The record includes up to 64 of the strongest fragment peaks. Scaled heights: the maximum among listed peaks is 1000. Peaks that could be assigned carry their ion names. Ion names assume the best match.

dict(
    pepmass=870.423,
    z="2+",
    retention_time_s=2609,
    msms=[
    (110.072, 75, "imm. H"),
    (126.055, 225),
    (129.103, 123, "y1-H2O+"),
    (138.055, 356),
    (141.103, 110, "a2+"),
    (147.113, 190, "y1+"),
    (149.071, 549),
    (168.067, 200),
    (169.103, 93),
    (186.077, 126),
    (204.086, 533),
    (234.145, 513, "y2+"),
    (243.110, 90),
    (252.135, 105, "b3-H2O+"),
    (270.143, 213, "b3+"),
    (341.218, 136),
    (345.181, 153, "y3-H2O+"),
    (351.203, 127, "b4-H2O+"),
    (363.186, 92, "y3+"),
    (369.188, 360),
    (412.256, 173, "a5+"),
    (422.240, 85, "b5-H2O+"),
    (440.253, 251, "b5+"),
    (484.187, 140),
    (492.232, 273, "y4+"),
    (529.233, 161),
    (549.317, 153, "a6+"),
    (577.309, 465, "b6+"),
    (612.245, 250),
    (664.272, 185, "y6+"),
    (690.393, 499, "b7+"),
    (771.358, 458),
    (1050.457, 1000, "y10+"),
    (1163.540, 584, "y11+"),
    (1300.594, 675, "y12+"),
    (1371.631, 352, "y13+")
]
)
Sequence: APTVAHIGETVGDEQ(+0.98)SK 99%
Calculated mass: 1738.8374 Da; Intensity explained: 63%; Bonds covered: 10 of 16; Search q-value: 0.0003; Protein match: Uncharacterized protein (POCTA_138.1.T0090058, A0A8S1SCR8); Protein positions: 1791-1807; Precursor neutral mass: 1738.831 Da

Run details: Digestion protease: trypsin. Acquired on LTQ Orbitrap Elite.